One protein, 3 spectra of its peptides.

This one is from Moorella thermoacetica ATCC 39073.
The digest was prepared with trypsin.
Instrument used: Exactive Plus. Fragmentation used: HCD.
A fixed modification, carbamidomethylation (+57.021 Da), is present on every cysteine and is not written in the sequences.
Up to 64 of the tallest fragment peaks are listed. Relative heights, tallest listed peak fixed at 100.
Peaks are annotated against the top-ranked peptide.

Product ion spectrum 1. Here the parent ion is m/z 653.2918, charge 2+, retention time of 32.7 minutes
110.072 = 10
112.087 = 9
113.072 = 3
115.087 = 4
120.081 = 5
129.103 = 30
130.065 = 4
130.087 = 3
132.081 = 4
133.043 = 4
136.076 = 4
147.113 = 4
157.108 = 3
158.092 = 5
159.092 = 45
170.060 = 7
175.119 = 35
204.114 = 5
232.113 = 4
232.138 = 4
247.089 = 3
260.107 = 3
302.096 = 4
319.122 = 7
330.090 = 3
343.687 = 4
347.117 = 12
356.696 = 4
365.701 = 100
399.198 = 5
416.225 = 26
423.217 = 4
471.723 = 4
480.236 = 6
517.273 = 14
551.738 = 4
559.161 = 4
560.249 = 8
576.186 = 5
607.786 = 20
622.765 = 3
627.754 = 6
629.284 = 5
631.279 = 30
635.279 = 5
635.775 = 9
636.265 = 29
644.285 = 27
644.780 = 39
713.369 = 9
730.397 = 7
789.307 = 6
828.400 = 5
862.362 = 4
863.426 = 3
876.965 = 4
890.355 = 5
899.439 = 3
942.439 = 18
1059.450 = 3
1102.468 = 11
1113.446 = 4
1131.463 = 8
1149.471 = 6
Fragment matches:
m/z 112.09: imm R-17
m/z 133.04: imm C(cam)
m/z 157.11: y1-18
m/z 158.09: y1-17
m/z 159.09: imm W
m/z 175.12: y1
m/z 319.12: a2
m/z 347.12: b2
m/z 356.70: y7-18^2
m/z 365.70: y7^2
m/z 399.20: y4-17
m/z 416.23: y4
m/z 423.22: y8^2
m/z 471.72: y9-17^2
m/z 480.24: y9^2
m/z 517.27: y5
m/z 551.74: y10-17^2
m/z 559.16: b4-17
m/z 560.25: y10^2
m/z 576.19: b4
m/z 644.29: precursor-18^2
m/z 644.78: precursor-17^2
m/z 713.37: y7-17
m/z 730.40: y7
m/z 789.31: b6
m/z 828.40: y8-17
m/z 862.36: a7
m/z 890.36: b7
m/z 942.44: y9-17
m/z 1102.47: y10-17
m/z 1113.45: b10-18
m/z 1131.46: b10
Peptide matches:
1) WCNDGRTPGSR, probability 0.99

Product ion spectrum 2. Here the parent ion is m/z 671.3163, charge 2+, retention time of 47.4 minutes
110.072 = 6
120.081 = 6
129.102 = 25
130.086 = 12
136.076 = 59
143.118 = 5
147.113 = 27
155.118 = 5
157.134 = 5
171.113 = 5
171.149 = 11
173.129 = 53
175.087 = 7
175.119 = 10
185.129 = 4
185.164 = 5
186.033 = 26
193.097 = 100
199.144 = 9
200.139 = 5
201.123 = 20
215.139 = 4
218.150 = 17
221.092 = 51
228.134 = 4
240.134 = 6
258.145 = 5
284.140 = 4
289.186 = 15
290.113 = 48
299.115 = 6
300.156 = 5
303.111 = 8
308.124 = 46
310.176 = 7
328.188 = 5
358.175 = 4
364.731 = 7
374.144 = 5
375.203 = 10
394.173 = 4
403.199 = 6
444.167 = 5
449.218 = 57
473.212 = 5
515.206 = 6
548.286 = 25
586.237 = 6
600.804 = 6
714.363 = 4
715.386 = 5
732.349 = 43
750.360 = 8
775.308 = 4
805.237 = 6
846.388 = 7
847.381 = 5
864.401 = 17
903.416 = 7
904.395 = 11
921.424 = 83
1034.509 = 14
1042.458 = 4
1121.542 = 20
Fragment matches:
m/z 129.10: y1-18
m/z 130.09: y1-17
m/z 136.08: imm Y
m/z 143.12: int LG-28
m/z 147.11: y1
m/z 171.11: int LG
m/z 193.10: a2
m/z 200.14: y2-18
m/z 201.12: y2-17
m/z 218.15: y2
m/z 221.09: b2
m/z 240.13: int SLG-18
m/z 258.15: int SLG
m/z 289.19: y3
m/z 290.11: b3-18
m/z 303.11: int CAA
m/z 308.12: b3
m/z 374.14: int GNW[Oxidation]
m/z 403.20: b4-18
m/z 449.22: y4
m/z 473.21: int GNW[Oxidation]V
m/z 548.29: y5
m/z 750.36: y6
m/z 847.38: y7-17
m/z 864.40: y7
m/z 904.40: y8-17
m/z 921.42: y8
m/z 1034.51: y9
m/z 1121.54: y10
Peptide matches:
1) GYSLGNW[Oxidation]VCAAK, probability 0.90

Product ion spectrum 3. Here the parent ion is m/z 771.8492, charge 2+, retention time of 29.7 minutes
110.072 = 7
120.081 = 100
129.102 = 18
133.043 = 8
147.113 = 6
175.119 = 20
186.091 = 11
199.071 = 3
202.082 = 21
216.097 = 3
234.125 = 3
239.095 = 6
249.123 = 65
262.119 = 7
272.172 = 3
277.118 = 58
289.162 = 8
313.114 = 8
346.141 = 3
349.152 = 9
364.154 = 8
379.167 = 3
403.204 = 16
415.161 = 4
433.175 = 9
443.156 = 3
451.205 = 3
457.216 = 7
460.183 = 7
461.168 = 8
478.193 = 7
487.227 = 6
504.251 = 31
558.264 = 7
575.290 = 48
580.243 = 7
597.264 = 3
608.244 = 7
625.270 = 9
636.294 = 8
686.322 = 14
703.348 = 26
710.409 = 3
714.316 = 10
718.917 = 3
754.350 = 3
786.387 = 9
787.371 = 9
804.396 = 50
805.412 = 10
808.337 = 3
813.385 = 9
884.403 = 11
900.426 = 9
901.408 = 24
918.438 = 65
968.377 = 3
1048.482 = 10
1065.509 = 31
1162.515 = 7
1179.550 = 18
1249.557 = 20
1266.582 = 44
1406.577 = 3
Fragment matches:
m/z 120.08: imm F
m/z 202.08: int SN
m/z 216.10: int NT
m/z 234.13: int NF-28
m/z 249.12: a2
m/z 262.12: int NF
m/z 277.12: b2
m/z 289.16: y2
m/z 346.14: b3-18
m/z 349.15: int SNF
m/z 364.15: b3
m/z 403.20: y3
m/z 451.21: y8-17^2
m/z 460.18: b4-18
m/z 461.17: b4-17
m/z 478.19: b4
m/z 487.23: y4-17
m/z 504.25: y4
m/z 558.26: y5-17
m/z 575.29: y5
m/z 686.32: y6-17
m/z 703.35: y6
m/z 786.39: y7-18
m/z 787.37: y7-17
m/z 804.40: y7
m/z 900.43: y8-18
m/z 901.41: y8-17
m/z 918.44: y8
m/z 1048.48: y9-17
m/z 1065.51: y9
m/z 1162.52: y10-17
m/z 1179.55: y10
m/z 1249.56: y11-17
m/z 1266.58: y11
Peptide matches:
1) FESNFNTQATNRN, probability 0.99

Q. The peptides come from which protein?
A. Lysozyme C (LYZ, P00698, Gallus gallus).

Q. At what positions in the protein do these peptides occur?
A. GYSLGNWVCAAK (40-51), FESNFNTQATNRN (52-64), WCNDGRTPGSR (81-91).

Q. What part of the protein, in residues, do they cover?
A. Coverage 24% (36/147 residues).